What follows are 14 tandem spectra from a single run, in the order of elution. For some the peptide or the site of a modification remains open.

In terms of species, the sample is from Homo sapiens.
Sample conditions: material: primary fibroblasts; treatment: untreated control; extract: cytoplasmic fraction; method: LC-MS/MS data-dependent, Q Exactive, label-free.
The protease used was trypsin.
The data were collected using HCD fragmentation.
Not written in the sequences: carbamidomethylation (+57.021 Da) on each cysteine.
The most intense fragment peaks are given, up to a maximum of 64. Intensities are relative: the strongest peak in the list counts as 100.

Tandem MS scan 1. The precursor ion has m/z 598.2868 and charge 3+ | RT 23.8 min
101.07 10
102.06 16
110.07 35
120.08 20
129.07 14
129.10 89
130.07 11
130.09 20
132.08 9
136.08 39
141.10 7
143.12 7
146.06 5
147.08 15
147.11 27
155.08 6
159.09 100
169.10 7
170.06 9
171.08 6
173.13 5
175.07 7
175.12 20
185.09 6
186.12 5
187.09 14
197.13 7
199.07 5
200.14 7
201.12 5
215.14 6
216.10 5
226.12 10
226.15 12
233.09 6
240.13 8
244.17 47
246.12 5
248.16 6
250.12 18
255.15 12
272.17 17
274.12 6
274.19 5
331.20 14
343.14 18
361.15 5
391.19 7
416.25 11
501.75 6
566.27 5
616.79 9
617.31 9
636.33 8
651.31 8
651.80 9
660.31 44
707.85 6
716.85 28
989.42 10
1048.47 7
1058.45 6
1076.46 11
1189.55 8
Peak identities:
imm(Q): 101.07
imm(E): 102.06
y1-H2O+: 129.10
y1-NH3+: 130.09
a2+: 147.08
y1+: 147.11
imm(W): 159.09
b2+: 175.07
y2-H2O+: 226.15
y2+: 244.17
y3+: 331.20
b3-H2O+: 343.14
b3+: 361.15
y10++: 501.75
y11++: 566.27
y12++: 616.79
y13-H2O++: 651.31
y13-NH3++: 651.80
y13++: 660.31
y14-H2O++: 707.85
y14++: 716.85
Likeliest peptide: SSWLSTEGGRDSAQSPK, secure, 99%

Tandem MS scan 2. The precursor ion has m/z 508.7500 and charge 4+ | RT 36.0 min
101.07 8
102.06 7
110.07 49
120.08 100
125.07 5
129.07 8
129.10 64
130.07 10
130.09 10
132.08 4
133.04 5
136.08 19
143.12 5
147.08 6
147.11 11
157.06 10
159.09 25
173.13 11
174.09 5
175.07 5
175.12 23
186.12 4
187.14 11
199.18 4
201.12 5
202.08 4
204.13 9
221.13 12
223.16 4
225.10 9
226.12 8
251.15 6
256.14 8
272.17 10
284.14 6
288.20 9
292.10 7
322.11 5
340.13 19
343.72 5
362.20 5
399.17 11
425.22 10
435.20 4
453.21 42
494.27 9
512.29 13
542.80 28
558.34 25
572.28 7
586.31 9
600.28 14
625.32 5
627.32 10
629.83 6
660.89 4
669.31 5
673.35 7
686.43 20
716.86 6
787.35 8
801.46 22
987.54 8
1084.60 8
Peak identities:
imm(H): 110.07
imm(F): 120.08
int. SS-CO: 147.08
int. SS-H2O: 157.06
imm(W): 159.09
int. SS: 175.07
y1+: 175.12
int. KG: 186.12
b2+: 225.10
int. PW-CO: 256.14
y2+: 272.17
int. PW: 284.14
b3-H2O+: 322.11
b3+: 340.13
y6++: 343.72
y9+++: 362.20
int. PWD: 399.17
a4+: 425.22
b4-H2O+: 435.20
b4+: 453.21
y8++: 494.27
y9++: 542.80
y5+: 558.34
a5+: 572.28
y10++: 586.31
b5+: 600.28
y11++: 629.83
b6-H2O+: 669.31
y12++: 673.35
y6+: 686.43
y13++: 716.86
y7+: 801.46
y8+: 987.54
y9+: 1084.60
Likeliest peptide: HSDLFSSSSPWDKGTKPR, probable, 90%

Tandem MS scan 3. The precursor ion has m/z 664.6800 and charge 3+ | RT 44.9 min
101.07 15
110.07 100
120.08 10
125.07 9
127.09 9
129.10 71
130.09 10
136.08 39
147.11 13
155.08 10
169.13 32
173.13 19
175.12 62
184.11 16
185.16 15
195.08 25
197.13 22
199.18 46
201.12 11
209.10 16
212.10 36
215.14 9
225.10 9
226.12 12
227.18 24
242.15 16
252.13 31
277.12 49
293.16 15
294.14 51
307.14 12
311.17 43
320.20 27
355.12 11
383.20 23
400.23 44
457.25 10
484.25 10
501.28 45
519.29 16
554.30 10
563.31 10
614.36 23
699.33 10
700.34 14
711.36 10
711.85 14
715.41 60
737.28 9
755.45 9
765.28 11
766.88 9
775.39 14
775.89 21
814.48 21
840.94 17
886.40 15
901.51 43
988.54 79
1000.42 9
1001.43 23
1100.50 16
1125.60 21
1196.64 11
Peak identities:
imm(Q): 101.07
imm(H): 110.07
int. PV-CO: 169.13
int. VT-CO: 173.13
y1+: 175.12
a2+: 184.11
b2-NH3+: 195.08
int. PV: 197.13
int. VT: 201.12
int. AH: 209.10
b2+: 212.10
int. TI: 215.14
int. HS: 225.10
int. PQ: 226.12
int. LQ: 242.15
b3-H2O+: 293.16
b3-NH3+: 294.14
b3+: 311.17
y3-NH3+: 383.20
y3+: 400.23
y4-NH3+: 484.25
y4+: 501.28
y10-H2O++: 554.30
y10++: 563.31
y5+: 614.36
y13-H2O++: 711.36
y13-NH3++: 711.85
y6+: 715.41
y14-H2O++: 775.39
y14-NH3++: 775.89
y7+: 814.48
y15++: 840.94
y8+: 901.51
y9+: 988.54
y10+: 1125.60
y11+: 1196.64
Likeliest peptide: NPVLQQDAHSSVTITPQR at M+1, probable, 85%

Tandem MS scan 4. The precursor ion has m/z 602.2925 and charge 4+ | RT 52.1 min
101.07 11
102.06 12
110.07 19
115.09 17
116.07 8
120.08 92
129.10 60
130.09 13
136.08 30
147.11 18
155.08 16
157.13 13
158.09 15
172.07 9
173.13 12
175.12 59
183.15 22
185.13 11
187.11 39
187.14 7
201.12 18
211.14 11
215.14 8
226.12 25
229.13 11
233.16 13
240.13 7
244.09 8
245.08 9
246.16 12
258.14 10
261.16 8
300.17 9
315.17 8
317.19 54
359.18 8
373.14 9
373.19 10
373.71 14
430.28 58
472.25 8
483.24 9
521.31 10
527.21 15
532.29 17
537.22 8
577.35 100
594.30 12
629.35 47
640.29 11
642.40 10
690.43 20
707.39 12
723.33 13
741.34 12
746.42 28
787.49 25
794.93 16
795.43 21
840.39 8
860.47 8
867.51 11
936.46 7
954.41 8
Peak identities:
imm(Q): 101.07
imm(E): 102.06
imm(F): 120.08
int. LA-CO: 157.13
y1-NH3+: 158.09
b2+: 172.07
y1+: 175.12
int. PL-CO: 183.15
int. LA: 185.13
int. PL: 211.14
y2-NH3+: 229.13
int. LF-CO: 233.16
int. KE-H2O: 240.13
int. QD: 244.09
y2+: 246.16
int. KE: 258.14
int. LF: 261.16
y3-NH3+: 300.17
y3+: 317.19
y4+: 430.28
y5+: 577.35
y11-NH3++: 629.35
y6+: 690.43
y7+: 787.49
b9-CH4SO+: 954.41
Likeliest peptide: NGANRDM[+15.9949]QDNKEETPLFLAAR, probable, 90%

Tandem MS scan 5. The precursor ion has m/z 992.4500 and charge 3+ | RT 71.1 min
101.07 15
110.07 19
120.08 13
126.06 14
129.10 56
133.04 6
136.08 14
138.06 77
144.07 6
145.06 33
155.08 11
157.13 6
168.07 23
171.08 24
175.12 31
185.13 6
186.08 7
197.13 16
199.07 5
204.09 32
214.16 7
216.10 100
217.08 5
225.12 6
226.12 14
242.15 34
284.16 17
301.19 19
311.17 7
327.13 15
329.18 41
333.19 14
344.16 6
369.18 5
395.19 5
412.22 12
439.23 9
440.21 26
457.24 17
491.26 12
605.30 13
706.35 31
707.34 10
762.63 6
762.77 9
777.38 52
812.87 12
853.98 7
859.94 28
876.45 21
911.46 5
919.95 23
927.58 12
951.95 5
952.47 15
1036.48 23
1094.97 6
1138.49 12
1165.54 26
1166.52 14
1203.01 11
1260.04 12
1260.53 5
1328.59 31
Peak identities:
imm(Q): 101.07
imm(C(cam)): 133.04
imm(Y): 136.08
b2+: 145.06
int. AL-CO: 157.13
y1+: 175.12
int. AL: 185.13
int. ES-H2O: 199.07
int. LQ-CO: 214.16
b3+: 216.10
int. ES: 217.08
int. LQ: 242.15
a4+: 301.19
b4-H2O+: 311.17
b4+: 329.18
y3+: 333.19
b5-H2O+: 439.23
b5-NH3+: 440.21
b5+: 457.24
y5+: 491.26
y6+: 605.30
y7+: 706.35
y8+: 777.38
y15-NH3++: 812.87
y9+: 876.45
y10+: 1036.48
y20++: 1094.97
y21++: 1138.49
y22++: 1203.01
y12+: 1328.59
Likeliest peptide: SGALQIESSEESDQGKYECVATNSAGTR at M+1, probable, 90%

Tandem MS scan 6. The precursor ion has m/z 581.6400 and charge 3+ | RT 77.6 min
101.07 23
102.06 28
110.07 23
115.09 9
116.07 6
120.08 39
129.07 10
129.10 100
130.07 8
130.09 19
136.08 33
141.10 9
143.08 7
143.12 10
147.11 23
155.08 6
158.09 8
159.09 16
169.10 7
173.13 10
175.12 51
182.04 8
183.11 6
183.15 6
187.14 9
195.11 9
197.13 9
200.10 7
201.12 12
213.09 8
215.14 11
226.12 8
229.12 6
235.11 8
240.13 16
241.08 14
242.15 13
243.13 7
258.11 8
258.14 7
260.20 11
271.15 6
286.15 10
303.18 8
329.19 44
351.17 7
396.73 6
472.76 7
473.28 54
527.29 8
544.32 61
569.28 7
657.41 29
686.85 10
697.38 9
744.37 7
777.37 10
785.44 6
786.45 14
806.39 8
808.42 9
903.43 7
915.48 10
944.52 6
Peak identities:
imm(Q): 101.07
a1+: 102.06
y1-NH3+: 158.09
y1+: 175.12
b2-H2O+: 240.13
int. LAG: 242.15
b2+: 258.14
y2-NH3+: 286.15
y2+: 303.18
y4+: 473.28
y5-NH3+: 527.29
y5+: 544.32
y6+: 657.41
y7+: 786.45
y8+: 915.48
Likeliest peptide: EKLQEAQEELAGLQR at M+1, probable, 85%

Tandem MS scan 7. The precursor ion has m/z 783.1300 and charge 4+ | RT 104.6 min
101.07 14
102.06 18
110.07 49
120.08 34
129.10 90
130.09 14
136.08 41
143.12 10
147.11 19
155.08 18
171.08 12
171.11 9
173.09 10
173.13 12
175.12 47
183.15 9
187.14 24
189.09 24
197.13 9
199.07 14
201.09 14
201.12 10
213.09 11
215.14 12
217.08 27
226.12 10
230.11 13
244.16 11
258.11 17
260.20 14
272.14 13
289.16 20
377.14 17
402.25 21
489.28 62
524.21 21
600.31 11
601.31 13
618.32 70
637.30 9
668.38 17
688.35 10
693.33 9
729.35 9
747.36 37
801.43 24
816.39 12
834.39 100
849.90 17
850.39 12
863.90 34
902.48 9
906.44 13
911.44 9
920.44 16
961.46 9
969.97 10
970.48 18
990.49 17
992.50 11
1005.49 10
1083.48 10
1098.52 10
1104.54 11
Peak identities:
imm(E): 102.06
imm(H): 110.07
int. VA-CO: 143.12
int. TS-H2O: 171.08
int. VA: 171.11
int. AE-CO: 173.09
int. SL-CO: 173.13
y1+: 175.12
int. LT-CO: 187.14
int. TS: 189.09
int. LT-H2O: 197.13
int. ES-H2O: 199.07
int. AE: 201.09
int. SL: 201.12
int. LT: 215.14
int. ES: 217.08
int. DAA: 258.11
y2-NH3+: 272.14
y2+: 289.16
y3+: 402.25
y4+: 489.28
y5-H2O+: 600.31
b5+: 601.31
y5+: 618.32
b6+: 688.35
y6-H2O+: 729.35
y6+: 747.36
b7+: 801.43
y7-H2O+: 816.39
y7+: 834.39
b16++: 863.90
b8+: 902.48
b17-H2O++: 911.44
b17++: 920.44
b18-NH3++: 961.46
b18++: 969.97
y9+: 990.49
b19++: 1005.49
b21++: 1098.52
b10+: 1104.54
Likeliest peptide: KLTEESLTSDAANDNHIVAEGVSEESLNR at M+1, probable, 90%

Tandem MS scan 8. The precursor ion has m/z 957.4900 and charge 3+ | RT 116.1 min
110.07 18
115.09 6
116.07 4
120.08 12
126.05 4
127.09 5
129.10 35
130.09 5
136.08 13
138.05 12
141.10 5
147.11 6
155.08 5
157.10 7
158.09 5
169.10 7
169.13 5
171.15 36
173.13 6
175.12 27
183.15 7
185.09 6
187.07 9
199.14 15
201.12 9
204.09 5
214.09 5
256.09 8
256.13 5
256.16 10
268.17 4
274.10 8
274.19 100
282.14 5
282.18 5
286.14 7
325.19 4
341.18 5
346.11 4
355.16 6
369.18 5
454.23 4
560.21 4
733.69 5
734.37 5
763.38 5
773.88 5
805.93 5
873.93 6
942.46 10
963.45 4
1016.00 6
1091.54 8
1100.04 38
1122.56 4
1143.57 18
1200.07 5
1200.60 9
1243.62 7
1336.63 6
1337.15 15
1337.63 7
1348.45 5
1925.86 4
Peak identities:
imm(H): 110.07
imm(F): 120.08
int. VG-CO: 129.10
int. PA-CO: 141.10
int. VG: 157.10
y1-NH3+: 158.09
int. PA: 169.10
a2+: 171.15
int. SL-CO: 173.13
y1+: 175.12
int. SP: 185.09
int. GE: 187.07
b2+: 199.14
int. SL: 201.12
int. GES-H2O: 256.09
int. SPA: 256.13
b3+: 256.16
int. GES: 274.10
y2+: 274.19
int. VGE: 286.14
b5-H2O+: 454.23
y15++: 873.93
y16++: 942.46
y17++: 1016.00
y19-NH3++: 1091.54
y19++: 1100.04
y20++: 1143.57
y22++: 1243.62
Likeliest peptide: VVGESLSPAFHLQLEESTGSREQDVR, probable, 90%

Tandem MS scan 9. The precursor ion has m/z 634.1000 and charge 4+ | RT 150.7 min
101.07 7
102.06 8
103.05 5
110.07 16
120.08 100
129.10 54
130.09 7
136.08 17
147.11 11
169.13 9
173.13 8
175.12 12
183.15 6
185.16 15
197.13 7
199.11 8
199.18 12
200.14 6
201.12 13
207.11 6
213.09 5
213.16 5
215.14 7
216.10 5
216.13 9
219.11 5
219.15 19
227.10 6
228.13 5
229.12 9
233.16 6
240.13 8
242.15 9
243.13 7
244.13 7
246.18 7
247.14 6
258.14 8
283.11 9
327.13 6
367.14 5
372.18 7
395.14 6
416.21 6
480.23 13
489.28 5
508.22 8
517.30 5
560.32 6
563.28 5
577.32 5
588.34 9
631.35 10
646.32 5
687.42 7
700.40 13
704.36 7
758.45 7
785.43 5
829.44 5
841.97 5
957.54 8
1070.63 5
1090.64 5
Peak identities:
imm(Q): 101.07
imm(E): 102.06
imm(F): 120.08
y1-H2O+: 129.10
y1-NH3+: 130.09
y1+: 147.11
a2+: 219.15
b2+: 247.14
y2-NH3+: 258.14
int. LEE: 372.18
y6+: 700.40
b6+: 704.36
y13++: 785.43
y7+: 829.44
y14++: 841.97
y8+: 957.54
y9+: 1070.63
Likeliest peptide: FVETNLFLEEIQIKEPAEKQK, probable, 90%

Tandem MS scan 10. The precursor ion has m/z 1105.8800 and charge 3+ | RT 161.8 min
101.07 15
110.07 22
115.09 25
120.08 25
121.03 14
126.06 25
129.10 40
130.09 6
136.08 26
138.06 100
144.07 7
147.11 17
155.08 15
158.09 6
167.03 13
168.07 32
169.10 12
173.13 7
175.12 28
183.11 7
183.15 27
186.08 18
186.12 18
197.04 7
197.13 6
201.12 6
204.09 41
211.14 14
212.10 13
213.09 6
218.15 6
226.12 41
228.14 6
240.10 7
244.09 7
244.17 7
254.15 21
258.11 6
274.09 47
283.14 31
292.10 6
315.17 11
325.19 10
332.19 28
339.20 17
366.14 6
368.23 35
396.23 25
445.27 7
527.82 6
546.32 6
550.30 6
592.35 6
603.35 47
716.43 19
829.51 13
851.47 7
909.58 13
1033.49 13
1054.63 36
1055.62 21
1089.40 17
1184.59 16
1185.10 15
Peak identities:
imm(Q): 101.07
y1-H2O+: 129.10
y1-NH3+: 130.09
y1+: 147.11
a3+: 158.09
y2-NH3+: 201.12
int. GPG: 212.10
y2+: 218.15
int. GAP: 226.12
int. GEG: 244.09
b4+: 283.14
y3-NH3+: 315.17
int. GPGL: 325.19
y3+: 332.19
int. PQL: 339.20
a5+: 368.23
b5+: 396.23
y4+: 445.27
y10++: 527.82
y5+: 546.32
b7+: 550.30
y11++: 592.35
y6+: 603.35
y7+: 716.43
y8+: 829.51
y10+: 1054.63
Likeliest peptide: GGAPLPGPGLQGEEEQGEGDQQEPQLLGTINAK at M+1, probable, 90%

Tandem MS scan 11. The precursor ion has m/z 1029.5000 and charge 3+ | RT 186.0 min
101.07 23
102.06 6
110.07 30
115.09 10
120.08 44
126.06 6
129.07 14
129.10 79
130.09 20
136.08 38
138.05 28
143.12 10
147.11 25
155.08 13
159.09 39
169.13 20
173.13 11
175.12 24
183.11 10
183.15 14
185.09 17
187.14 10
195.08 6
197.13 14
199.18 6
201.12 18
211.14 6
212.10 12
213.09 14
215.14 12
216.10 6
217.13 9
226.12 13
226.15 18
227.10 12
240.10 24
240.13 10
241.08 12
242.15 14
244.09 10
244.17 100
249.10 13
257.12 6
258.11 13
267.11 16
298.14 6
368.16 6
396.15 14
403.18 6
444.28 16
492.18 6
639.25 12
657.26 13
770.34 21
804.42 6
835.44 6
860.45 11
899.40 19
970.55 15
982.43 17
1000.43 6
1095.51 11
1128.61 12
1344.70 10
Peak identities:
imm(Q): 101.07
a1+: 102.06
imm(H): 110.07
imm(F): 120.08
y1-H2O+: 129.10
y1-NH3+: 130.09
y1+: 147.11
int. SAG: 216.10
y2-H2O+: 226.15
y2+: 244.17
b2-H2O+: 249.10
int. AGQ: 257.12
b2+: 267.11
a3+: 368.16
b3+: 396.15
y4+: 444.28
b4-H2O+: 492.18
b5-H2O+: 639.25
b5+: 657.26
b6+: 770.34
b7+: 899.40
y9+: 970.55
b8-H2O+: 982.43
b8+: 1000.43
b9-H2O+: 1095.51
y11+: 1128.61
Likeliest peptide: EHENFLETIQEQQ[+0.9840]TTESAGQDLISIPK, outside chance, 30%; or EHENFLETIQEQ[+0.9840]QTTESAGQDLISIPK, outside chance, 30%; or EHENFLETIQ[+0.9840]EQQTTESAGQDLISIPK, outside chance, 20%; or EHENFLETIQEQQTTESAGQDLISIPK at M+1, outside chance, 5%

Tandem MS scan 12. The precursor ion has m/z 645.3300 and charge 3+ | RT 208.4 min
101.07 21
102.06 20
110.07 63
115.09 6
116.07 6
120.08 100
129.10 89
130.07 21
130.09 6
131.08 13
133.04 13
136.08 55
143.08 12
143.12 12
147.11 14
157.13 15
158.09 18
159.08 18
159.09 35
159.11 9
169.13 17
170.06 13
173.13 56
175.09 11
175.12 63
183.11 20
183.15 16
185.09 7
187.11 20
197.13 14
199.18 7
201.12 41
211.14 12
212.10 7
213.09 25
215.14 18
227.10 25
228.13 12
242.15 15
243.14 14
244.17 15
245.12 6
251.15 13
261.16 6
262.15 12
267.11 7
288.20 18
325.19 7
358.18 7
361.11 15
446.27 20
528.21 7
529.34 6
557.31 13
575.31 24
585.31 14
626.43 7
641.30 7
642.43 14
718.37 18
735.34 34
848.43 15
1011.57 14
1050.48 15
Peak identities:
imm(E): 102.06
imm(C(cam)): 133.04
y1-NH3+: 158.09
a2+: 173.13
y1+: 175.12
b2-H2O+: 183.11
b2+: 201.12
int. GAV: 228.13
y2-NH3+: 245.12
y2+: 262.15
int. PLM[+15.9949]: 358.18
int. CEA: 361.11
y4+: 446.27
y5-H2O+: 557.31
y5+: 575.31
int. PLM[+15.9949]GAV: 585.31
y6+: 735.34
y7+: 848.43
y9+: 1050.48
Likeliest peptide: VTVPLM[+15.9949]GAVSDLCEALSR, probable, 90%

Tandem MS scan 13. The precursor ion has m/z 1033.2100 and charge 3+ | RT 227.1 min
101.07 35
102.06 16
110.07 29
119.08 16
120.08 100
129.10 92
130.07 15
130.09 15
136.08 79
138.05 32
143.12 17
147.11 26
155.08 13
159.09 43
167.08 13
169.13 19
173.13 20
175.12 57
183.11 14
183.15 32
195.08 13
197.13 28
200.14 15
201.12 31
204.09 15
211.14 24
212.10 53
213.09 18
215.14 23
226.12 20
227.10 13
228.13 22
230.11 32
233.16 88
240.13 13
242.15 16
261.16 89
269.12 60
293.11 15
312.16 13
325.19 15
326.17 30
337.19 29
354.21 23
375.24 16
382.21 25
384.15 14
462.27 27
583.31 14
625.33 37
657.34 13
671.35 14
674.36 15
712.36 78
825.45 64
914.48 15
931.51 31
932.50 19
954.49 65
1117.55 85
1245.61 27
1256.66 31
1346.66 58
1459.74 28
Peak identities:
imm(Q): 101.07
imm(E): 102.06
imm(F): 120.08
imm(Y): 136.08
imm(W): 159.09
int. IS-CO: 173.13
y1+: 175.12
int. IS-H2O: 183.11
int. PL-CO: 183.15
int. IT-H2O: 197.13
int. LN-CO: 200.14
int. IS: 201.12
int. PL: 211.14
int. PN: 212.10
int. DP: 213.09
int. IT: 215.14
int. EP: 227.10
int. LN: 228.13
int. TQ: 230.11
a2+: 233.16
b2+: 261.16
int. PNG: 269.12
int. YE: 293.11
int. PLD: 326.17
int. PNGI: 382.21
int. DPNG: 384.15
y4+: 462.27
y5+: 625.33
b5-NH3+: 657.34
b5+: 674.36
y6+: 712.36
y7+: 825.45
b7-NH3+: 914.48
b7+: 931.51
y8+: 954.49
y9+: 1117.55
y10+: 1245.61
b10+: 1256.66
y11+: 1346.66
y12+: 1459.74
Likeliest peptide: IFLNWKEPLDPNGIITQYEISYSSIR at M+1, probable, 85%

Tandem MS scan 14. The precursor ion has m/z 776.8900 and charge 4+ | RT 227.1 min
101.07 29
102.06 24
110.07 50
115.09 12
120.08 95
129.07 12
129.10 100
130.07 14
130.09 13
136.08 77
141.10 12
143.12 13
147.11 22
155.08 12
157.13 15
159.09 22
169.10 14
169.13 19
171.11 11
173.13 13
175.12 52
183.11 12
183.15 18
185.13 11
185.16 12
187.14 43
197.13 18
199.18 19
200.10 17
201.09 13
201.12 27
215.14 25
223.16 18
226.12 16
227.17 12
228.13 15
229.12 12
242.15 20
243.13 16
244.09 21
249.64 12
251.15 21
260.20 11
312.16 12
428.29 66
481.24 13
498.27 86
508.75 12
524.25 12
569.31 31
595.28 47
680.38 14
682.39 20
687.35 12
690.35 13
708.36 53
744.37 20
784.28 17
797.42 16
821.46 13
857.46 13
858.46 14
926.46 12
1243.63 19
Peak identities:
imm(E): 102.06
imm(H): 110.07
imm(F): 120.08
imm(Y): 136.08
int. AP-CO: 141.10
int. LA-CO: 157.13
int. AP: 169.10
y1+: 175.12
int. LA: 185.13
int. II-CO: 199.18
int. DL-CO: 201.12
int. LE-CO: 215.14
a2+: 223.16
int. II: 227.17
int. IN: 228.13
int. DL: 229.12
int. LE: 243.13
int. NE: 244.09
y4++: 249.64
b2+: 251.15
y4-NH3+: 481.24
y4+: 498.27
b5+: 524.25
y5+: 569.31
b6+: 595.28
a7+: 680.38
y6+: 682.39
b7+: 708.36
y7+: 797.42
b8+: 821.46
y8+: 926.46
y11+: 1243.63
Likeliest peptide: HLASDAIINENYDYLKGFLEDLAPPER at M+1, probable, 85%